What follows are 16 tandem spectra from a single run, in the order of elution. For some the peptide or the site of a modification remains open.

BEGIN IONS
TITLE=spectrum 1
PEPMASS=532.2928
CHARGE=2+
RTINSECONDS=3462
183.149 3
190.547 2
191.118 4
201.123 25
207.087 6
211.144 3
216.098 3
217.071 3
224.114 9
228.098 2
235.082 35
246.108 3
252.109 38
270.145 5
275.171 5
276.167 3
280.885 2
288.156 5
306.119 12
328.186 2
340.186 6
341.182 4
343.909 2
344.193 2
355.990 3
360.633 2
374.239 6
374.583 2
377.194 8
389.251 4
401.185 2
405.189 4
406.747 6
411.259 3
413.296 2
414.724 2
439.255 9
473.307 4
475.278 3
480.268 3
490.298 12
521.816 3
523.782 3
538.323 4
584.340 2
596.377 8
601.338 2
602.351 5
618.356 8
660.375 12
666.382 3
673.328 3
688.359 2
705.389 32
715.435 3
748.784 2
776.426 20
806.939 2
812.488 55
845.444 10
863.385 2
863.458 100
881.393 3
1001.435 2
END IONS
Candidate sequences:
- SLSASQTLTR (prob. 99%)
Modifications: none | Molecular formula: C43H78N14O17 | Protein: PNPLA domain-containing protein (CT1556, Q8KC70) | Organism: Chlorobaculum tepidum
Annotation: {"201.12": "b2", "216.10": "internal SQ", "228.10": "internal SAS-H2O", "246.11": "internal SAS", "270.15": "b3-H2O", "276.17": "y2", "288.16": "b3", "341.18": "b4-H2O", "344.19": "y6-H2O++", "389.25": "y3", "490.30": "y4", "523.78": "precursor-NH3++", "618.36": "y5", "688.36": "y6-NH3", "705.39": "y6", "776.43": "y7", "845.44": "y8-H2O", "863.46": "y8"}
Further peaks fit a co-eluting peptide: NHPIEVVGAK (2+, m/z 532.30): b2 252.11, y3 275.17, y4 374.24, y5 473.31, y6 602.35, y7 715.44, y8 812.49

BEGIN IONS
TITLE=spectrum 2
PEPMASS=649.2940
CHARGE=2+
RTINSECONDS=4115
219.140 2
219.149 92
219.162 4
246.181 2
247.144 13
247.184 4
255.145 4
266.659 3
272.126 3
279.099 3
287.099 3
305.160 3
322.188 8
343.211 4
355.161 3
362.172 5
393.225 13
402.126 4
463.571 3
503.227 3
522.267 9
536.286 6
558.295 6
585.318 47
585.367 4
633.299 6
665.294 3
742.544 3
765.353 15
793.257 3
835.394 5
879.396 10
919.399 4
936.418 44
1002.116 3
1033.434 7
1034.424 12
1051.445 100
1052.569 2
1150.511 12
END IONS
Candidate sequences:
- FVDGNDQEAFR (prob. 99%)
Modifications: none | Molecular formula: C56H80N16O20 | Protein: O-acetylhomoserine (Thiol)-lyase (cysD, Q8KES8) | Organism: Chlorobaculum tepidum
Annotation: {"219.15": "a2", "247.14": "b2", "272.13": "internal VDG", "287.10": "internal DGN", "305.16": "y2-NH3", "322.19": "y2", "362.17": "b3", "393.23": "y3", "402.13": "internal DGND", "522.27": "y4", "633.30": "y5-NH3", "765.35": "y6", "879.40": "y7", "919.40": "y8-NH3", "936.42": "y8", "1033.43": "y9-H2O", "1034.42": "y9-NH3", "1051.45": "y9", "1150.51": "y10"}

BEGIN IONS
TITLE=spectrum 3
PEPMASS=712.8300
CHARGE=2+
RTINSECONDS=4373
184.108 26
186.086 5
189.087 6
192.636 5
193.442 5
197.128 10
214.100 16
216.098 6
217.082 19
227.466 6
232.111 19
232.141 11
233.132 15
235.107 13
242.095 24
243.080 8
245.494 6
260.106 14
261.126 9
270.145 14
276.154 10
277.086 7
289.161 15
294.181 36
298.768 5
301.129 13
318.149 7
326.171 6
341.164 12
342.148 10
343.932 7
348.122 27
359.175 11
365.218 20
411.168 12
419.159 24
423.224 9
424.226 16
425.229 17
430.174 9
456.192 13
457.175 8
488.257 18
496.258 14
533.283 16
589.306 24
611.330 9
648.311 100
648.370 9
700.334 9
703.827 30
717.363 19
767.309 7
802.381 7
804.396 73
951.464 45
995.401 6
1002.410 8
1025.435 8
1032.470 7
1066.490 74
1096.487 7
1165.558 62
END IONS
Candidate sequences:
- QMVDFSQTAQNR (prob. 99%)
Modifications: none | Molecular formula: C58H93N19O21S | Protein: Nitroreductase domain-containing protein (CT0814, Q8KE76) | Organism: Chlorobaculum tepidum
Annotation: {"216.10": "internal SQ", "232.11": "a2", "235.11": "internal FS", "242.10": "b2-H2O", "243.08": "b2-NH3", "260.11": "b2", "289.16": "y2", "341.16": "b3-H2O", "342.15": "b3-NH3", "359.18": "b3", "456.19": "b4-H2O", "457.18": "b4-NH3", "488.26": "y4", "589.31": "y5", "700.33": "y6-NH3", "703.83": "precursor-H2O++", "717.36": "y6", "804.40": "y7", "951.46": "y8", "1066.49": "y9", "1165.56": "y10"}

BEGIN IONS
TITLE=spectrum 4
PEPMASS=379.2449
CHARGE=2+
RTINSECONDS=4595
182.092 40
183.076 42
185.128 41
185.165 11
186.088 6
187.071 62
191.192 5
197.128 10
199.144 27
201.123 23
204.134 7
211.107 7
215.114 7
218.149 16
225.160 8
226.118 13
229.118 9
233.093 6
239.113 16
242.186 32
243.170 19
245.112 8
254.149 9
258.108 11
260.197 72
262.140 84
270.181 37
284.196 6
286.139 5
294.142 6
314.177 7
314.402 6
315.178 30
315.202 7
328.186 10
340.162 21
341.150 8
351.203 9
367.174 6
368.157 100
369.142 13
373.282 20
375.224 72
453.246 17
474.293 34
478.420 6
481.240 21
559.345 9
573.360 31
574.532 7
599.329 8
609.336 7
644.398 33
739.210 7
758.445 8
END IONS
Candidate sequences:
- IAVVLDK (prob. 99%)
Modifications: none | Molecular formula: C35H64N8O10 | Protein: Protein TolB homolog (CT0636, Q8KEQ0) | Organism: Chlorobaculum tepidum
Annotation: {"185.13": "b2", "245.11": "y2-NH3", "262.14": "y2", "270.18": "internal AVV", "284.20": "b3", "328.19": "internal VLD", "375.22": "y3", "474.29": "y4", "573.36": "y5", "644.40": "y6"}

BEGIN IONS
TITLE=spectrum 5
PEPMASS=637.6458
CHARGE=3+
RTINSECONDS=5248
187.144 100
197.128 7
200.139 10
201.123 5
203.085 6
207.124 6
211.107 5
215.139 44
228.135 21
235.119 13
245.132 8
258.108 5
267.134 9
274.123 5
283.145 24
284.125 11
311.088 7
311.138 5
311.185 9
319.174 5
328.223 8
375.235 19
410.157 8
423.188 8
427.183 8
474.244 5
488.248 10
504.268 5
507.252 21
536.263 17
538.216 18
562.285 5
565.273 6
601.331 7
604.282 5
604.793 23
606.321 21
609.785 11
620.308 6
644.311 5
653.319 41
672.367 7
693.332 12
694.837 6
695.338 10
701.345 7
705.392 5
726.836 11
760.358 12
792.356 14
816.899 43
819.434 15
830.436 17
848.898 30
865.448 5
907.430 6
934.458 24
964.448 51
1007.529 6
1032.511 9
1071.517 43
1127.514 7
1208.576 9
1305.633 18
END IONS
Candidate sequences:
- TLLMM(ox)PHHDNVVSTSGR (prob. 95%)
Modifications: oxidation on M5 | Molecular formula: C79H131N25O26S2 | Protein: Large ribosomal subunit protein uL4 (rplD, Q8KAH3) | Organism: Chlorobaculum tepidum
Annotation: {"187.14": "a2", "197.13": "b2-H2O", "207.12": "internal PH-CO", "215.14": "b2", "235.12": "internal PH", "245.13": "internal LM", "319.17": "y3", "328.22": "b3", "507.25": "y5", "536.26": "y10++", "604.79": "y11++", "606.32": "y6", "694.84": "y13-CH4SO++", "695.34": "y13-CH4SO++ isotope", "705.39": "y7", "726.84": "y13++", "760.36": "y14-CH4SO++", "792.36": "y14++", "816.90": "y15-CH4SO++", "819.43": "y8", "848.90": "y15++", "934.46": "y9", "1071.52": "y10", "1208.58": "y11"}

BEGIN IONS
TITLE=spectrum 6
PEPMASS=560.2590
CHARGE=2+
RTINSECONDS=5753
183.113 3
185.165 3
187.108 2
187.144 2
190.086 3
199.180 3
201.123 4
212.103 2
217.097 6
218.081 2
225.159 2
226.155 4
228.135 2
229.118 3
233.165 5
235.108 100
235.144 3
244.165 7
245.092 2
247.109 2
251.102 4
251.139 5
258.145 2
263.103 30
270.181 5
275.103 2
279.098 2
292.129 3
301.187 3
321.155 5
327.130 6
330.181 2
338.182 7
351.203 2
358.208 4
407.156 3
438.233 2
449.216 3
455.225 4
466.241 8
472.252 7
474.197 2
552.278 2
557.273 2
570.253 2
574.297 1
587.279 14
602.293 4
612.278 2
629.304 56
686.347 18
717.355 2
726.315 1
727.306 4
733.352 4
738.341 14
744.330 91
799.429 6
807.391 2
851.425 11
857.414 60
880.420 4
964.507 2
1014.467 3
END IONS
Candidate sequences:
- DFIDYQYR (prob. 99%)
Modifications: none | Molecular formula: C52H70N12O16 | Protein: DNA repair protein RecN (recN, Q8KC12) | Organism: Chlorobaculum tepidum
Annotation: {"201.12": "internal ID-CO", "229.12": "internal ID", "235.11": "a2", "245.09": "b2-H2O", "251.10": "internal DY-CO", "263.10": "b2", "279.10": "internal DY", "292.13": "internal YQ", "321.16": "y2-NH3", "338.18": "y2", "407.16": "internal DYQ", "449.22": "y3-NH3", "466.24": "y3", "612.28": "y4-NH3", "629.30": "y4", "726.32": "y5-H2O", "727.31": "y5-NH3", "744.33": "y5", "857.41": "y6"}
Further peaks fit a co-eluting peptide: GVILGENSFGK (2+, m/z 560.80): b3 270.18, y3 351.20, y4 438.23, y5 552.28, y7 738.34, y8 851.43, y9 964.51

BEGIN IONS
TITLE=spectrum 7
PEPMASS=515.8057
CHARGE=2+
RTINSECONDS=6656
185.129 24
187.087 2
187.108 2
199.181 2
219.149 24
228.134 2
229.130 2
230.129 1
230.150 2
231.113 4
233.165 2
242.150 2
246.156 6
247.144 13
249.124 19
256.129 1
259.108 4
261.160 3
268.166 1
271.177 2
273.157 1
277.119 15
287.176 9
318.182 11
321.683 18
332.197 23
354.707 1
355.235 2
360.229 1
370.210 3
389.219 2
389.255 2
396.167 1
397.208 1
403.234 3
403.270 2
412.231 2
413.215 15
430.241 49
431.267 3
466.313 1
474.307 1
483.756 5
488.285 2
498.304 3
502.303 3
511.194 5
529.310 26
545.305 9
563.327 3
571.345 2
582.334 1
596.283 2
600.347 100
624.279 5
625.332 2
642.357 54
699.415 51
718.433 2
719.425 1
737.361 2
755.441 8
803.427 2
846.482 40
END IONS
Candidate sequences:
- ALFVAVPSAR (prob. 99%)
Modifications: none | Molecular formula: C48H79N13O12 | Protein: CRISPR-associated protein, CT1975 family (CT1975, Q8KB23) | Organism: Chlorobaculum tepidum
Annotation: {"185.13": "b2", "219.15": "internal FV-CO", "229.13": "y2-NH3", "233.17": "internal LF-CO", "246.16": "y2", "247.14": "internal FV", "256.13": "internal PSA", "261.16": "internal LF", "268.17": "internal AVP", "318.18": "internal FVA", "332.20": "b3", "360.23": "internal LFV", "403.27": "a4", "412.23": "y4-H2O", "413.22": "y4-NH3", "430.24": "y4", "431.27": "b4", "474.31": "a5", "502.30": "b5", "529.31": "y5", "582.33": "y6-H2O", "600.35": "y6", "699.42": "y7", "846.48": "y8"}
Further peaks fit a co-eluting peptide: EFLPGLEAR (2+, m/z 516.28): b2 277.12, y4 488.29, y5 545.31, y6 642.36, y7 755.44

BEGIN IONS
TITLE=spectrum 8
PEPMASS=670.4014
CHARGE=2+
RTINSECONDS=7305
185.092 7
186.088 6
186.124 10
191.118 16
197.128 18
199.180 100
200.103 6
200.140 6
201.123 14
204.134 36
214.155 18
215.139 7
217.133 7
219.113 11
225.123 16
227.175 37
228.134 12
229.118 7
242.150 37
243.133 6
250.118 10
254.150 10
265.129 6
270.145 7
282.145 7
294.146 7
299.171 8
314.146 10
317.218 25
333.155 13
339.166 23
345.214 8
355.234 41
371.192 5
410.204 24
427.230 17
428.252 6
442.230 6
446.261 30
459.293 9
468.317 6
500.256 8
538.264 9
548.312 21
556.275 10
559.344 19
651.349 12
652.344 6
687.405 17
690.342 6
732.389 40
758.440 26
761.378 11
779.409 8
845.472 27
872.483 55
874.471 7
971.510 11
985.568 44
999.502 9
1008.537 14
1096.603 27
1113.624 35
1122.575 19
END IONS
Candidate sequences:
- IIQLNAQIELGK (prob. 99%)
Modifications: none | Molecular formula: C60H106N16O18 | Protein: Transcriptional regulator (CT1571, Q8KC55) | Organism: Chlorobaculum tepidum
Annotation: {"186.09": "internal NA", "186.12": "y2-H2O", "199.18": "a2", "200.10": "internal AQ", "200.14": "internal LN-CO", "204.13": "y2", "214.16": "internal IQ-CO", "215.14": "internal IE-CO", "225.12": "internal IE-H2O", "227.18": "b2", "228.13": "internal LN", "242.15": "internal IQ", "243.13": "internal IE", "299.17": "internal LNA", "314.15": "internal NAQ", "317.22": "y3", "355.23": "b3", "371.19": "internal QIE", "427.23": "internal QLNA", "428.25": "y4-H2O", "442.23": "internal AQIE", "446.26": "y4", "468.32": "b4", "548.31": "y10-H2O++", "559.34": "y5", "687.41": "y6", "758.44": "y7", "872.48": "y8", "985.57": "y9", "1096.60": "y10-NH3", "1113.62": "y10"}
Further peaks fit a co-eluting peptide: AFNYLSEEIVR (2+, m/z 670.85): b2 219.11, b3 333.16, y6 732.39, y7 845.47, y8 1008.54, y9 1122.58

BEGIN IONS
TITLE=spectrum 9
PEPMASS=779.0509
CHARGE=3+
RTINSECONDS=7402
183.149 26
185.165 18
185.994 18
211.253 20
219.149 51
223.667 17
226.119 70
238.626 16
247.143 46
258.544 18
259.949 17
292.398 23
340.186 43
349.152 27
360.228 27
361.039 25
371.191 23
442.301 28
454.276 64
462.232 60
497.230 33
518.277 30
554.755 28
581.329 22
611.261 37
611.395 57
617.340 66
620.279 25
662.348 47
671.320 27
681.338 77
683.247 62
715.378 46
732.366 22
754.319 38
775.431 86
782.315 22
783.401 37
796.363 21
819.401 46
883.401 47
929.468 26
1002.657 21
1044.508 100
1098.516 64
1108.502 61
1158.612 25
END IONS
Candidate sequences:
- LGQPLELQYGQPQSDYPVM(ox)R (prob. 90%)
Modifications: oxidation on M19 | Molecular formula: C103H159N27O33S | Protein: DUF541 domain-containing protein (CT1867, Q8KBC2) | Organism: Chlorobaculum tepidum
Annotation: {"454.28": "y4-CH4SO", "497.23": "y8-H2O++", "518.28": "y4", "554.76": "y9++", "617.34": "y5-CH4SO", "681.34": "y5", "732.37": "y6-CH4SO", "796.36": "y6", "819.40": "y7-CH4SO", "883.40": "y7", "1044.51": "y9-CH4SO", "1108.50": "y9"}

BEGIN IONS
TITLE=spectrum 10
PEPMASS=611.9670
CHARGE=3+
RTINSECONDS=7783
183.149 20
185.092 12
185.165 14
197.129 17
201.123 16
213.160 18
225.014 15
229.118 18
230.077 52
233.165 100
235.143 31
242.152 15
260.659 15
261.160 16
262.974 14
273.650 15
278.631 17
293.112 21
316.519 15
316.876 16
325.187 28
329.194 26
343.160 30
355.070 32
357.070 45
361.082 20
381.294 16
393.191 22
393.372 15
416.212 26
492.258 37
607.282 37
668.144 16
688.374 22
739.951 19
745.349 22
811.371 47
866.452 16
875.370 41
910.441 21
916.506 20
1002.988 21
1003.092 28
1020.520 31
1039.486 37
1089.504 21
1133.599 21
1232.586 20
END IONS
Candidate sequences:
- FLDNIKEVGFDYAM(ox)R (prob. 90%)
Modifications: oxidation on M14 | Molecular formula: C83H124N20O25S | Protein: DNA-directed RNA polymerase subunit beta' (rpoC, Q8KG14) | Organism: Chlorobaculum tepidum
Annotation: {"233.17": "a2", "261.16": "b2", "278.63": "y4++", "329.19": "y3-CH4SO", "393.19": "y3", "492.26": "y4-CH4SO", "607.28": "y10-H2O++", "811.37": "y7-CH4SO", "875.37": "y7", "910.44": "y8-CH4SO", "1039.49": "y9-CH4SO"}

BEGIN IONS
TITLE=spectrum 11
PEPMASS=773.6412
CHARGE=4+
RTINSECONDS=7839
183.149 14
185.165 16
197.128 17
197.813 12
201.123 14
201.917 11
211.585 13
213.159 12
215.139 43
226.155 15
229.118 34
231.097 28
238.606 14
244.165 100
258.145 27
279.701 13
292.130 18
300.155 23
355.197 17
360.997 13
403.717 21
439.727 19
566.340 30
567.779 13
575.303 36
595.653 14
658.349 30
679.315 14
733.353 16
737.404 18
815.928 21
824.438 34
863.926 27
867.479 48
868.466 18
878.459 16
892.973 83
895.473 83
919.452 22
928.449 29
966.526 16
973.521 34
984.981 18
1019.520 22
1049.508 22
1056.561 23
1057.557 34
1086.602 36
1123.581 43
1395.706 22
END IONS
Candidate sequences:
- GRLPAANGSAVEIEETTDGHIDGLITTEPK (prob. 90%)
Modifications: none | Molecular formula: C131H215N37O49 | Protein: dITP/XTP pyrophosphatase (CT0330, Q8KFJ6) | Organism: Chlorobaculum tepidum
Annotation: {"197.13": "internal IT-H2O", "215.14": "internal IT", "226.16": "y2-H2O", "229.12": "y4-NH3++", "231.10": "internal ET", "244.17": "y2", "258.15": "internal SAV", "300.16": "internal AVE", "355.20": "y3-H2O", "403.72": "b9-H2O++", "439.73": "b10-NH3++", "566.34": "b6", "575.30": "y5", "737.40": "b8", "824.44": "b9", "863.93": "y16++", "867.48": "a10", "895.47": "b10", "928.45": "y17++", "973.52": "y9", "984.98": "y18++", "1049.51": "y19++", "1086.60": "y10", "1123.58": "b12", "1395.71": "y13"}

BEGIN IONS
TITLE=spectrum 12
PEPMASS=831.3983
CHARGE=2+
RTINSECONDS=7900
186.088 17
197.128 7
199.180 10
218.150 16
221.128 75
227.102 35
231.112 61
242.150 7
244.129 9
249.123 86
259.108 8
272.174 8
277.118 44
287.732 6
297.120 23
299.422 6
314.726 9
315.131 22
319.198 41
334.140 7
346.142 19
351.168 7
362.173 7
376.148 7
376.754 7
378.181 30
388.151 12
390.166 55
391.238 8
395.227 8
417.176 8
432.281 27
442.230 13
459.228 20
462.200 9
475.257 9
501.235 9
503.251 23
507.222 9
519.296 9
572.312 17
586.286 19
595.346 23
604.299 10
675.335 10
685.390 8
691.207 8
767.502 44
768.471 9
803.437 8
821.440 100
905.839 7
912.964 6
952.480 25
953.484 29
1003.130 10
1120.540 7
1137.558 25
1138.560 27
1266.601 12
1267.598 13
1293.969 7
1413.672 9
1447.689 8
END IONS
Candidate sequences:
- FTFEGQMPEYLTAK (prob. 99%)
Modifications: none | Molecular formula: C77H112N16O23S | Protein: 3-isopropylmalate dehydratase, large subunit, putative (CT0614, Q8KER8) | Organism: Chlorobaculum tepidum
Annotation: {"186.09": "internal GQ", "218.15": "y2", "221.13": "a2", "227.10": "internal PE", "231.11": "b2-H2O", "249.12": "b2", "259.11": "internal FE-H2O", "277.12": "internal FE", "297.12": "internal EGQ-H2O", "315.13": "internal EGQ", "319.20": "y3", "334.14": "internal FEG", "378.18": "b3-H2O", "390.17": "internal PEY", "432.28": "y4", "462.20": "internal FEGQ", "503.25": "internal PEYL", "507.22": "b4-H2O", "595.35": "y5", "604.30": "internal PEYLT", "675.34": "internal PEYLTA", "803.44": "y7-H2O", "821.44": "y7", "952.48": "y8", "953.48": "y8 isotope", "1120.54": "y10-NH3", "1137.56": "y10", "1138.56": "y10 isotope", "1266.60": "y11", "1267.60": "y11 isotope", "1413.67": "y12"}

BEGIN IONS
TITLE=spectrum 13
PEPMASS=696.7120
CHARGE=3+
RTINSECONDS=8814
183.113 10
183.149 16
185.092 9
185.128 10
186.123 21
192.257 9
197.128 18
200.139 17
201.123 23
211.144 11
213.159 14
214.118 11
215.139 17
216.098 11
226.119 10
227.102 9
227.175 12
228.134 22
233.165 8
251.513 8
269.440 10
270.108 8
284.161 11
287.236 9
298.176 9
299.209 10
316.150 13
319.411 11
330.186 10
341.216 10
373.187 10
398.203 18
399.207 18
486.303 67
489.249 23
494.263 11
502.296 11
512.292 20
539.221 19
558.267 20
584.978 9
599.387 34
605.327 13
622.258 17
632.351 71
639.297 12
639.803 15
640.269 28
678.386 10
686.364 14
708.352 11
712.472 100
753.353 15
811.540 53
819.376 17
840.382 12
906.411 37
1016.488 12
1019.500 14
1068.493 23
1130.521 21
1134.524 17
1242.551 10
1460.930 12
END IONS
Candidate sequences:
- KGPAFGQSQDNFVLIPITR (prob. 90%)
Modifications: none | Molecular formula: C95H150N26O27 | Protein: ABC transporter efflux protein (CT1351, Q8KCR2) | Organism: Chlorobaculum tepidum
Annotation: {"186.12": "b2", "226.12": "internal GPA", "373.19": "internal GPAF", "486.30": "y4", "599.39": "y5", "639.30": "b12++", "639.80": "b12++ isotope", "686.36": "b7", "712.47": "y6", "811.54": "y7", "1016.49": "b10", "1130.52": "b11"}

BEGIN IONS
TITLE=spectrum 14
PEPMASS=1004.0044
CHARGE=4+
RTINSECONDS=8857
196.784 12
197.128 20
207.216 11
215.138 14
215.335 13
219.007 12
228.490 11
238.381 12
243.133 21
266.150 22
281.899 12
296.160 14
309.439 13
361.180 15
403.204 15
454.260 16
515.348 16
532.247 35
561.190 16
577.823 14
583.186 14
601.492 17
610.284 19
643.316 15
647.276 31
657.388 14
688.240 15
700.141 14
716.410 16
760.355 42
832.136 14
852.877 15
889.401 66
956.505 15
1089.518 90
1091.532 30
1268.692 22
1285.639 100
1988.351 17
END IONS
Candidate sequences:
- VVENGQVTDKVVMLSAEDEENKITVPVSIELDENNR (prob. 60%)
Annotation: {"197.13": "internal VP", "215.14": "internal IT", "243.13": "internal IE", "403.20": "y3", "532.25": "y4", "610.28": "b6-NH3", "643.32": "y11++", "647.28": "y5", "760.36": "y6", "889.40": "y7", "1089.52": "y9", "1268.69": "b12", "1285.64": "y11"}

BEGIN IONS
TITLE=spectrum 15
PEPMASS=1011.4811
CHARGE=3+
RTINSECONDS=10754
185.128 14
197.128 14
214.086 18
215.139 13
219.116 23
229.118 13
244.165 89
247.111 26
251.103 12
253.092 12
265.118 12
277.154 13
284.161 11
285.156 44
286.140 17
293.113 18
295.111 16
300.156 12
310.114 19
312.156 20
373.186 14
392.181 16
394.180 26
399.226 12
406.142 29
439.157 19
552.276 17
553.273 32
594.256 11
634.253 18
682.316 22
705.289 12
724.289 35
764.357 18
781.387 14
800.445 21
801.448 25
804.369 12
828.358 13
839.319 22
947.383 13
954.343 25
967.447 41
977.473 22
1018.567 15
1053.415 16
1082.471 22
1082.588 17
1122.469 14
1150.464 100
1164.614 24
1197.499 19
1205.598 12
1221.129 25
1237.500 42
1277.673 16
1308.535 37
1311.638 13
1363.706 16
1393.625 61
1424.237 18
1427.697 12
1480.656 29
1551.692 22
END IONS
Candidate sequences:
- GVQFM(ox)LDAVIDYLASPVDDGEVEGHDPK (prob. 90%)
Modifications: oxidation on M5 | Molecular formula: C133H202N32O47S | Protein: Elongation factor G (fusA-1, Q8KAG9) | Organism: Chlorobaculum tepidum
Annotation: {"244.17": "y2", "284.16": "internal SPV", "285.16": "b3", "286.14": "internal DAV", "300.16": "internal LDA", "310.11": "internal GHD", "312.16": "internal PVD", "392.18": "internal IDY", "399.23": "internal LDAV", "439.16": "internal EGHD", "553.27": "y5", "682.32": "y6", "764.36": "y7-NH3", "781.39": "y7", "967.45": "y9", "977.47": "b9", "1082.47": "y10", "1197.50": "y11", "1205.60": "b11", "1393.63": "y13", "1480.66": "y14", "1551.69": "y15"}

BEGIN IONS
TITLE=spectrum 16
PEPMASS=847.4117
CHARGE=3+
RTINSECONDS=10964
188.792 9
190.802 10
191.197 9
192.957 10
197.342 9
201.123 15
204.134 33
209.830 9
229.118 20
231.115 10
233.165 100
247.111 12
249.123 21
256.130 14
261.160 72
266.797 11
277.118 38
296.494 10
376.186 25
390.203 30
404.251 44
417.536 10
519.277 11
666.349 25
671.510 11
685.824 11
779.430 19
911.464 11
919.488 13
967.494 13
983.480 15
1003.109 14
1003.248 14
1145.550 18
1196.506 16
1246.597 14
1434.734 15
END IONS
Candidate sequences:
- IFEVM(ox)VEGHWETVGMLFDSLGK (prob. 65%)
- IFEVMVEGHWETVGM(ox)LFDSLGK (prob. 25%)
Protein: Bacteriochlorophyll c-binding protein (csmA, P0A314) | Organism: Chlorobaculum tepidum
Annotation for the leading candidate: {"201.12": "internal TV", "204.13": "y2", "229.12": "internal EV", "233.17": "a2", "247.11": "internal VM(ox)", "249.12": "internal FE-CO", "261.16": "b2", "277.12": "internal FE", "376.19": "internal FEV", "390.20": "b3", "404.25": "y4", "519.28": "y5", "666.35": "y6", "779.43": "y7", "967.49": "y9"}

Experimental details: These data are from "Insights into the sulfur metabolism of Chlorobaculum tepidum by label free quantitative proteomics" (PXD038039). The biological source of the sample is Chlorobaculum tepidum TLS. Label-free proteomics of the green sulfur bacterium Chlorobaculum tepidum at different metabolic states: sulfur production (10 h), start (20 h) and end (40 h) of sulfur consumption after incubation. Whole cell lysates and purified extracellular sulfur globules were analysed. Sample details: material: whole cell lysate; time: 40 hours post incubation. Cleavage enzyme: trypsin. Fragmentation was carried out by HCD.